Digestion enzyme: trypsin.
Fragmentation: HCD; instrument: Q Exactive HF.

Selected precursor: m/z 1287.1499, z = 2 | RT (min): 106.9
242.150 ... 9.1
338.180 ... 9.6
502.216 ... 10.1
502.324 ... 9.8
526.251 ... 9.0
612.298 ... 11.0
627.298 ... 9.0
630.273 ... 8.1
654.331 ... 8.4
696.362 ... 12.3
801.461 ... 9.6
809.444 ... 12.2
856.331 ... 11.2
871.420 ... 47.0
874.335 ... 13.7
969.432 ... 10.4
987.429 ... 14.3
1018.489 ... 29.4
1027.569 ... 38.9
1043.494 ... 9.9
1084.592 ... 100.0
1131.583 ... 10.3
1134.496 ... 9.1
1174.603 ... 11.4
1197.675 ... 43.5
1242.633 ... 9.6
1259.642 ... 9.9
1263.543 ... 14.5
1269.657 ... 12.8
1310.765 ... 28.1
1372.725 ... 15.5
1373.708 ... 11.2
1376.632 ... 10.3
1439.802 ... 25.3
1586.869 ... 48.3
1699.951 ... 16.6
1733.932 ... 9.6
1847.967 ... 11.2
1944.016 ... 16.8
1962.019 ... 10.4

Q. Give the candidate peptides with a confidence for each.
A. SGDELQDELFELLGPEGLELIEK (prob. 99%)

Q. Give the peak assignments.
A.
  502.324 y4
  1027.569 y9
  1084.592 y10 +G
  1197.675 y11 +L
  1310.765 y12 +L
  1439.802 y13 +E
  1586.869 y14 +F
  1699.951 y15 +L
  1944.016 y17 +DE
  502.216 b5
  630.273 b6 +Q
  987.429 b9 +DEL
  1134.496 b10 +F
  1263.543 b11 +E
  1376.632 b12 +L
  856.331 b8-H2O
  242.150 int(LQ)
  526.251 int(PEGLE)